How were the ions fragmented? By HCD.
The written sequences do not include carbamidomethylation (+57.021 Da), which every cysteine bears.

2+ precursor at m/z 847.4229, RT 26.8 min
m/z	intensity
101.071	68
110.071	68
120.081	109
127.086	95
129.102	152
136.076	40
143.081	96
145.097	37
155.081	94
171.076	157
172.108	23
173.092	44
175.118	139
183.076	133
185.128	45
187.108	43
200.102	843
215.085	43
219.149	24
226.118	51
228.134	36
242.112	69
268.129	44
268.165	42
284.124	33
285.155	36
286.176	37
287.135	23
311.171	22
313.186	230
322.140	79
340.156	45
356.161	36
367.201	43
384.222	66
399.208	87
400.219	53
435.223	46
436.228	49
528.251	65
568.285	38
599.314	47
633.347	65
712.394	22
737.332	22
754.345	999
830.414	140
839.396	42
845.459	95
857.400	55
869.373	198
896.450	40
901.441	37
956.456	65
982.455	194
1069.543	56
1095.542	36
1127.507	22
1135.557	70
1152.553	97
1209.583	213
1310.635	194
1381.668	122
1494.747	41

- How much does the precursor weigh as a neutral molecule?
  That works out to 1692.831 Da: (m/z − 1.00728) × 2.

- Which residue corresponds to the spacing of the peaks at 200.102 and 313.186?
  Measured gap 113.084 versus residue mass 113.084: a match to leucine or isoleucine (L/I).

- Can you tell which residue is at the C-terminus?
  The residue is arginine (R).

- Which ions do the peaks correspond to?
    175.118 y1 +R
  399.208 y3 +SH
  528.251 y4 +E
  754.345 y6 +PE
  869.373 y7 +D
  982.455 y8 +I
  1095.542 y9 +I
  1152.553 y10 +G
  1209.583 y11 +G
  1310.635 y12 +T
  1381.668 y13 +A
  1494.747 y14 +I
  200.102 b2 +AQ
  313.186 b3 +I
  384.222 b4 +A
  599.314 b7 +TGG
  712.394 b8 +I
  183.076 b2-NH3
  367.201 b4-NH3
  172.108 a2
  145.097 internal-AT-CO
  155.081 internal-AT-H2O
  173.092 internal-AT
  185.128 internal-IA
  228.134 internal-GGI
  268.165 internal-IAT-H2O
  286.176 internal-IAT
  287.135 internal-ATGG
  101.071 immonium Q
  110.071 immonium H

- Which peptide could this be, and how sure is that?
  1) AQIATGGIIDPEESHR: 0.90

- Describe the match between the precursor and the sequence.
  Calc. m/z 847.4288, error -7.0 ppm.

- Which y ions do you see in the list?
  y1, y3, y4, y6, y7, y8, y9, y10, y11, y12, y13 and y14.